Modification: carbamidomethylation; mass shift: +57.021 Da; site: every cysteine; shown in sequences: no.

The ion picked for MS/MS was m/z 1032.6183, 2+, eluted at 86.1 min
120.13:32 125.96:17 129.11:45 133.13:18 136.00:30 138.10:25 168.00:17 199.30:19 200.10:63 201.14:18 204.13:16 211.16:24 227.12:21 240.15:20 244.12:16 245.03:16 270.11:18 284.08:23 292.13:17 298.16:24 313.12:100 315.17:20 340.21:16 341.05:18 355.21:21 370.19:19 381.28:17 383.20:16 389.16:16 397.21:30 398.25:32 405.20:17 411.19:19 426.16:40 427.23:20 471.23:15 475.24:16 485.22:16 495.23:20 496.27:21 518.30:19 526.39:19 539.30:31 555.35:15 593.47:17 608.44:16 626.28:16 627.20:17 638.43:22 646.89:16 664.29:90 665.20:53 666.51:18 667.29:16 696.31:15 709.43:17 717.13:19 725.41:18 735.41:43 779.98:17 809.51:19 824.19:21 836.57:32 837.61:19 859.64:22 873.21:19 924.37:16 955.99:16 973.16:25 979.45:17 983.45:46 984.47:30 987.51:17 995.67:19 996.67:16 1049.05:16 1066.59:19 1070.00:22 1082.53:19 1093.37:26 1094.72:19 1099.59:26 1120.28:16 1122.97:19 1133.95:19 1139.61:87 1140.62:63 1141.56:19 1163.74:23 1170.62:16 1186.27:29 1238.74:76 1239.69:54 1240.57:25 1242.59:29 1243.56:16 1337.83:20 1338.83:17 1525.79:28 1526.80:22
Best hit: AQLLLSTVVGVFTAPGLHLK - 0.99
Mods: none
Chemical formula: C97H162N24O25
Matched intensity: 43%
Backbone bonds with an ion: 14 of 19
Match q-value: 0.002
Fragment assignments:
- 397.21: y3
- 664.29: y6
- 735.41: y7
- 836.57: y8
- 983.45: y9
- 1082.53: y10
- 1139.61: y11
- 1238.74: y12
- 1337.83: y13
- 1525.79: y15
- 200.10: b2
- 313.12: b3
- 426.16: b4
- 539.30: b5
- 626.28: b6
- 129.11: y1-H2O
- 709.43: b7-H2O
- 809.51: b8-NH3
- 398.25: a4
- 120.13: imm(F)
- 837.61: y8 M+1
- 984.47: y9 M+1
- 1140.62: y11 M+1
- 1239.69: y12 M+1
- 1338.83: y13 M+1
- 1526.80: y15 M+1

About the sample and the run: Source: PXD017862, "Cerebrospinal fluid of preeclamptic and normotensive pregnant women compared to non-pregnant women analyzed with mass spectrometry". Derived from Homo sapiens. Sample details: material: cerebrospinal fluid. The enzyme used for digestion was trypsin. Note that the data were acquired on Orbitrap Fusion Lumos with HCD fragmentation. Fragment masses are of low resolution, good to about 0.5 m/z.